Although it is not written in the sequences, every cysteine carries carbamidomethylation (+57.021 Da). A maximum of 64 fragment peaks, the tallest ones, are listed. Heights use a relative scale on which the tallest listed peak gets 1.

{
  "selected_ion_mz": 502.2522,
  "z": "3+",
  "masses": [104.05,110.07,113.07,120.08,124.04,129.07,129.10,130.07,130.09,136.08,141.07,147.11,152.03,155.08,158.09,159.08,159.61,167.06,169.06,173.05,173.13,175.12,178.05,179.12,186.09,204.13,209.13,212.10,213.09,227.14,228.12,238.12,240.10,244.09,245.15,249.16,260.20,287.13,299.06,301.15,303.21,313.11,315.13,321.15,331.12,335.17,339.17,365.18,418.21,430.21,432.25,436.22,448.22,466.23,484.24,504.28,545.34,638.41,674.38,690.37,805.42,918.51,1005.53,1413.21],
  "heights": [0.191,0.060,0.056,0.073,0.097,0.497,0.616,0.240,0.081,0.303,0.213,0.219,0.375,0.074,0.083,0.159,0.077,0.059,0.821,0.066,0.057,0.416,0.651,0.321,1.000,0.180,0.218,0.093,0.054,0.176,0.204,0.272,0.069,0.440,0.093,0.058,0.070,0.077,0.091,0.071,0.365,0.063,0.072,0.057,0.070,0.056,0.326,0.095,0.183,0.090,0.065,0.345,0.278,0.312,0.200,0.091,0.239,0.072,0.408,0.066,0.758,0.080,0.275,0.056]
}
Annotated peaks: 104.05 -> imm. M, 158.09 -> a2, 169.06 -> b2-NH3, 175.12 -> y1, 186.09 -> b2, 240.10 -> b3-NH3, 244.09 -> internal AGD, 303.21 -> y2, 315.13 -> internal AGDA, 331.12 -> internal GDAS, 432.25 -> y3, 545.34 -> y4, 674.38 -> y5, 805.42 -> y6, 918.51 -> y7, 1005.53 -> y8
Best candidate: GQAGDASLMELEKR, 99%
Modifications: none; Molecular formula: C61H105N19O23S; Theoretical neutral mass: 1503.7351 Da; Precursor mass error: -0.2 ppm; Share of listed intensity explained: 39%; Bond coverage: 9 of 13; Protein: Disintegrin and metalloproteinase domain-containing protein 22 (ADAM22, Q9P0K1); Location: 26-39; Organism: Homo sapiens; Order taken from the database: G1-Q2, A3-A6

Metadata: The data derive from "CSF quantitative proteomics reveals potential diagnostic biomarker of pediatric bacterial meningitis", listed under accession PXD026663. The specimen is from Homo sapiens. The proteins had been digested by trypsin. Acquisition was done on Q Exactive. Charge deconvolution was applied to those fragments whose charge was readable.